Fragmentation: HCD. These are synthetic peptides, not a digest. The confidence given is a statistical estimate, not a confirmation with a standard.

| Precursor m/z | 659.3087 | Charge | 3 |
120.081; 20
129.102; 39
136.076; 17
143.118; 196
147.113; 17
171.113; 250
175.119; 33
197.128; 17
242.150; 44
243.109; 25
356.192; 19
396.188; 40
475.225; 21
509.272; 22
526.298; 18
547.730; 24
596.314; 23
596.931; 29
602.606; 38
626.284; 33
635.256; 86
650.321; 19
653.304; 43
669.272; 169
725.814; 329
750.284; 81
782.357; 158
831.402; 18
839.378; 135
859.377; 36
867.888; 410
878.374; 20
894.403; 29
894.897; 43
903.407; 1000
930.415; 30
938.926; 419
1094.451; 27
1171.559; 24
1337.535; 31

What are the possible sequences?
1) VAAGNLLNESEKDC[+57.0215]GQDR: high

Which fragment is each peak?
y16++ (903.407), y17++ (938.926), y15++ (867.888), y12++ (725.814), b2 (171.113), a2 (143.118), y11++ (669.272), y13++ (782.357), y14++ (839.378), y5 (635.256), y6 (750.284), b3 (242.150), y16-NH3++ (894.897), precursor-H2O+++ (653.304), b5-NH3 (396.188), y16+++ (602.606), y15-NH3++ (859.377), y17+++ (626.284), y1 (175.119), y11 (1337.535), y17-NH3++ (930.415), y16-H2O++ (894.403), y9 (1094.451), internal-AGN (243.109), y9++ (547.730), b6-NH3 (509.272), y4 (475.225), y7 (878.374), internal-AGNL (356.192), b6 (526.298)